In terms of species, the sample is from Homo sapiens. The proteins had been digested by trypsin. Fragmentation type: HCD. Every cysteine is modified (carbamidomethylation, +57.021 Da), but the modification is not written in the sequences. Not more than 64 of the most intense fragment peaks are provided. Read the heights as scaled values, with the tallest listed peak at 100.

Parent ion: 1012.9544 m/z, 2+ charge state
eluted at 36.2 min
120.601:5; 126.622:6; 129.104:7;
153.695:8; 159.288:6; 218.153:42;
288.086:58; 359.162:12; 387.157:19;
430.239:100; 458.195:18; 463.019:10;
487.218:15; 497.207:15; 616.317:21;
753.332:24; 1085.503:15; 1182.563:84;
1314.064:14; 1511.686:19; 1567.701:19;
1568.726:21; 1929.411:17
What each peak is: {"218.153": "y2 +AK", "430.239": "y4 +PD", "616.317": "y5 +W", "1085.503": "y10", "1182.563": "y11 +P", "288.086": "b3 +DGD", "387.157": "b4 +V", "458.195": "b5 +A", "129.104": "y1-H2O", "497.207": "b6-H2O", "359.162": "a4"}
Peptide: DGDVAGPGSSPGGPEEWPDAK - 90%
Calculated monoisotopic mass: 2023.8759 Da
Explained intensity: 71%
Source protein: Ras-like protein family member 10A (RASL10A, Q92737)
Protein positions: 59-79
Species: Homo sapiens
Measured neutral mass: 2023.894 Da
Residues whose order the peaks leave open: D1-D3, G6-S10, G12-E16, P18-D19, A20-K21